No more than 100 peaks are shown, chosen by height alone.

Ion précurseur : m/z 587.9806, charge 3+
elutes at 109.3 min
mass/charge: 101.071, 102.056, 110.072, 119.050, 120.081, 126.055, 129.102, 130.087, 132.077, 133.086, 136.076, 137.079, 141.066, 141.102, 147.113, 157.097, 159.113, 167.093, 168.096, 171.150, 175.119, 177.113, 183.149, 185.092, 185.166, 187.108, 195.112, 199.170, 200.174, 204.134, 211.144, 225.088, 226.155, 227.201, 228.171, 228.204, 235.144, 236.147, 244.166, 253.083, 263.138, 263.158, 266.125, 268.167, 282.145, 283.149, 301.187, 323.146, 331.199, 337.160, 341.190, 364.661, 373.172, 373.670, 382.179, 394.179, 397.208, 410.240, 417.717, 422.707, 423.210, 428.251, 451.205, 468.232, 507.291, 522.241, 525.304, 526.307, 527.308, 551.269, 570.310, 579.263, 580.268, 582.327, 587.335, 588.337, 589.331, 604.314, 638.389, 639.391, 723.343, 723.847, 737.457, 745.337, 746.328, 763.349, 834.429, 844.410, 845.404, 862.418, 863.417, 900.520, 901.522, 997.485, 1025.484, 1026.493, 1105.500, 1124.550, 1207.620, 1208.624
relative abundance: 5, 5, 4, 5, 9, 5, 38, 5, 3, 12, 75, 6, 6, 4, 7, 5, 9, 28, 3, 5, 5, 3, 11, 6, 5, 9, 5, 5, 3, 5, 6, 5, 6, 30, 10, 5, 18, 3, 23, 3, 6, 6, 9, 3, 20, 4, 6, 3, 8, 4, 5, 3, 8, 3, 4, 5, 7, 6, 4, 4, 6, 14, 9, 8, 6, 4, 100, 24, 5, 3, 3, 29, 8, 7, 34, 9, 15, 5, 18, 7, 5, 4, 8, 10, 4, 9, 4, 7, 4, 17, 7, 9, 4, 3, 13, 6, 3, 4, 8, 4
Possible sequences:
* GQAH(cam)QPSVYVLPPSPK [0.70]
Peak annotations:
101.071: Imm-Q
110.072: Imm-H
129.102: y1-H2O
130.087: y1-NH3
136.076: Imm-Y
137.079: Imm-Y isotope
147.113: y1
157.097: y3-H2O++
159.113: internal-SV-CO
183.149: internal-LP-CO
185.092: internal-PS
187.108: internal-SV
195.112: internal-PP
211.144: internal-LP
226.155: y2-H2O
235.144: internal-VY-CO
236.147: internal-VY-CO isotope
244.166: y2
263.138: internal-VY
263.158: y5++
266.125: internal-AH(cam)
282.145: internal-PPS
283.149: internal-PPS isotope
323.146: internal-H(cam)Q
331.199: y3
373.172: b7-H2O++
373.670: b7-H2O++ isotope
382.179: b7++
410.240: y4-H2O
422.707: b8-H2O++
423.210: a4
428.251: y4
451.205: b4
507.291: y5-H2O
522.241: internal-QAH(cam)Q
525.304: y5
526.307: y5 isotope
527.308: y5 2nd isotope
551.269: a5
579.263: b5
580.268: b5 isotope
638.389: y6
639.391: y6 isotope
737.457: y7
745.337: b7-H2O
746.328: b7-NH3
763.349: b7
834.429: a8
844.410: b8-H2O
862.418: b8
863.417: b8 isotope
900.520: y8
901.522: y8 isotope
997.485: a9
1025.484: b9
1026.493: b9 isotope
1124.550: b10

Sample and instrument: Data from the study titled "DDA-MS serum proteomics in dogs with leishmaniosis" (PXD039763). The sample comes from Canis lupus familiaris. Conditions of this sample: material: serum; extract: SCX elution 100 mM NH4HCO3. Digestion was done with trypsin. What were the spectra measured on? Q Exactive.